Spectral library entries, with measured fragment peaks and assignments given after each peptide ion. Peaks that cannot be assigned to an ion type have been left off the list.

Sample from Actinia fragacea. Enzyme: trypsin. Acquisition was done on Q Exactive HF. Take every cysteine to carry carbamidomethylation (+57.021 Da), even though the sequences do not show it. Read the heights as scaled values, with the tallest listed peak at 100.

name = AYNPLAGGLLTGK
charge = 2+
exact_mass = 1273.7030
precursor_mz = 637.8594
(129.102,29) = y1-H2O
(136.075,74) = imm. Y
(147.112,15) = y1
(183.148,20) = int(PL-CO)
(204.134,23) = y2
(207.112,76) = a2
(211.143,15) = int(PL)
(235.107,54) = b2
(305.180,19) = y3
(349.149,18) = b3
(463.783,19) = y10++
(645.389,50) = y7
(716.424,68) = y8
(829.505,34) = y9
(926.562,100) = y10
(1040.597,18) = y11
Match confidence: high, 99%

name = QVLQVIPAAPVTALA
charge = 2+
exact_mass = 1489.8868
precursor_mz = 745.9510
(169.133,16) = int(PV-CO)
(173.092,7) = int(TA)
(197.128,12) = int(PV)
(200.139,10) = a2
(203.139,18) = y2
(228.134,15) = b2
(240.133,15) = int(PAA)
(242.149,11) = int(LQ)
(280.165,100) = int(PVT-H2O)
(298.175,19) = int(PVT)
(341.217,31) = b3
(369.212,20) = int(APVT)
(436.254,12) = int(PAAPV)
(440.285,9) = int(VLQV)
(452.249,11) = b4-NH3
(454.301,8) = int(LQVI)
(469.276,12) = b4
(482.296,8) = int(PVTAL)
(551.317,20) = b5-NH3
(568.343,29) = b5
(571.344,11) = y6
(663.417,9) = b6-H2O
(664.401,10) = b6-NH3
(681.427,42) = b6
(810.469,11) = y9
(849.517,8) = b8
(902.542,12) = b9-H2O
(920.553,81) = b9
Match confidence: high, 99%